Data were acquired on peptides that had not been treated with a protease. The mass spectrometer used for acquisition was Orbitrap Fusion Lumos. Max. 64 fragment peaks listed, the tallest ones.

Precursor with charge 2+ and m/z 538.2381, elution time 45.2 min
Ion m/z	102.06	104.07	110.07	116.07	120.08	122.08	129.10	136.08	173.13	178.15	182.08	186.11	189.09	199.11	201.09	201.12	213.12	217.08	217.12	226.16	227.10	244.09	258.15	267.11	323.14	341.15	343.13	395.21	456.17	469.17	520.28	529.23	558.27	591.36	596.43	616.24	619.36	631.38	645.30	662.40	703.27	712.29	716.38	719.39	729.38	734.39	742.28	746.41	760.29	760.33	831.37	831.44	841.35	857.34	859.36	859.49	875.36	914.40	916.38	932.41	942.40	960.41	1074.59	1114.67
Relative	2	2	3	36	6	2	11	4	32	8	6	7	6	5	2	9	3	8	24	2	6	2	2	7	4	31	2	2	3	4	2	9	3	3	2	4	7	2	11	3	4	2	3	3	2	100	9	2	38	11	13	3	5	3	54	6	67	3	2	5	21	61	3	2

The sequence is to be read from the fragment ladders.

The precursor m/z of 538.2381 at charge 2+ translates to a neutral mass of 1074.462 Da.

b series read N-terminus first; origin at a proton (1.007):
b2 267.11: +266.10 = a gap that may be E + H (this step gives no order)
b4 469.17: +202.06 = a gap that may be A + M, or C + V, or D + S (this step gives no order)
b5 616.24: +147.07 = F
b6 703.27: +87.03 = S
b7 760.29: +57.02 = G
b8 859.36: +99.07 = V
b9 960.41: +101.05 = T
End of the b ladder to MH+ - H2O: 97.05 = P

That gives [266.10 Da][202.06 Da]FSGVTP; these steps do not settle the rest.

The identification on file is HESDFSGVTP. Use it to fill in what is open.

HE accounts for the 266.10 gap (calc. 266.102).
SD accounts for the 202.06 gap (calc. 202.059).
The peptide's calculated mass is 1074.462 Da.

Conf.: 99%
Interpreted peaks: b9 (960.41), b8 (859.36), b7 (760.29), y1 (116.07), int VT-CO (173.13), y2 (217.12), b9-H2O (942.40), a8 (831.37), parent-H2O²⁺ (529.23), b7-H2O (742.28), int VT (201.12), int ES (217.08), b2 (267.11), int ES-CO (189.09), F immonium (120.08), y2-H2O (199.11), b8-H2O (841.35), a9 (932.41), b6 (703.27), b5 (616.24), b4 (469.17), H immonium (110.07), E immonium (102.06), int GVT (258.15), b6-H2O²⁺ (343.13)